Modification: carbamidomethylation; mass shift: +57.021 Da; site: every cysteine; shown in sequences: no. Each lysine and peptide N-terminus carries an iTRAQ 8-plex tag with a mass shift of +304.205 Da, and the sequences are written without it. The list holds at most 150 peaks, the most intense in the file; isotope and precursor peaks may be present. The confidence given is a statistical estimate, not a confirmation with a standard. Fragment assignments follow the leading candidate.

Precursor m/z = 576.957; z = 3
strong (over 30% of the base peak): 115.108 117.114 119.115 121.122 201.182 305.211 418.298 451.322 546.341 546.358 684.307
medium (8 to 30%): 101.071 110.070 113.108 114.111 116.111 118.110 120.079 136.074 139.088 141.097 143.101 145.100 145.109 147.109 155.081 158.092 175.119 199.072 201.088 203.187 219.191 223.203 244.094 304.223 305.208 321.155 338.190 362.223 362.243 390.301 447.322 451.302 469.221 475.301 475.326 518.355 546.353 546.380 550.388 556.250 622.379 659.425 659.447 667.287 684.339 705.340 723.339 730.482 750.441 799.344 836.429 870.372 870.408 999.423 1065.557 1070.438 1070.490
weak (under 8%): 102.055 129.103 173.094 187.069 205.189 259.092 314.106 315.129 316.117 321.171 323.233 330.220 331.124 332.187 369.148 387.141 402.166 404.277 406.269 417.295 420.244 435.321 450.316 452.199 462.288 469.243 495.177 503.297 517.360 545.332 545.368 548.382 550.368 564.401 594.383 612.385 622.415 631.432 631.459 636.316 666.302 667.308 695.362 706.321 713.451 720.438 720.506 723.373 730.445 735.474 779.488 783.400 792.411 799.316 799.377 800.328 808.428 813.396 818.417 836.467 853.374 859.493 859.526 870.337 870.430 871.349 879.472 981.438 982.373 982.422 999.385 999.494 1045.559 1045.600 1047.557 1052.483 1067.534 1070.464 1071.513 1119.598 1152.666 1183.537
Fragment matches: 418.298 is b1, 684.307 is y5, 115.108 is tag reporter, 305.211 is cleaved tag, 121.122 is tag reporter, 117.114 is tag reporter, 119.115 is tag reporter, 114.111 is tag reporter, 175.119 is y1, 116.111 is tag reporter, 870.372 is y7, 999.423 is y8, 136.074 is immonium Y, 556.250 is y4, 659.447 is b3, 113.108 is tag reporter, 667.287 is y5-NH3, 799.344 is y6, 118.110 is tag reporter, 730.482 is b4, 321.155 is y2-NH3, 518.355 is a2, 158.092 is y1-NH3, 101.071 is immonium Q, 469.221 is y3, 338.190 is y2, 390.301 is a1, 546.353 is b2, 1070.464 is y9, 102.055 is immonium E, 452.199 is y3-NH3, 666.302 is y5-H2O, 1183.537 is y10, 859.526 is b5, 631.432 is a3, 316.117 is int. EAD, 402.166 is int. ADQS, 713.451 is b4-NH3, 331.124 is int. DQS, 315.129 is int. ADQ, 1052.483 is y9-H2O, 981.438 is y8-H2O, 853.374 is y7-NH3, 1045.600 is b7, 982.373 is y8-NH3
Candidate: LQIAEADQSMYR
Estimated confidence: 0.99
Chemical formula: C67[13C]7H121N20[15N]O24S
Share of listed intensity explained: 42%
Bond coverage: 11 of 11
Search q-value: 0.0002
Measured neutral mass: 1727.849 Da

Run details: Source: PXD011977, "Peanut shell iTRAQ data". Organism of origin: Arachis hypogaea. The sample: run type: fraction series; material: shell; extract: high-pH reversed-phase peptide fraction; itraq channels: mixed treatment conditions. The peptides come from proteins digested with trypsin. Which instrument? TripleTOF 5600.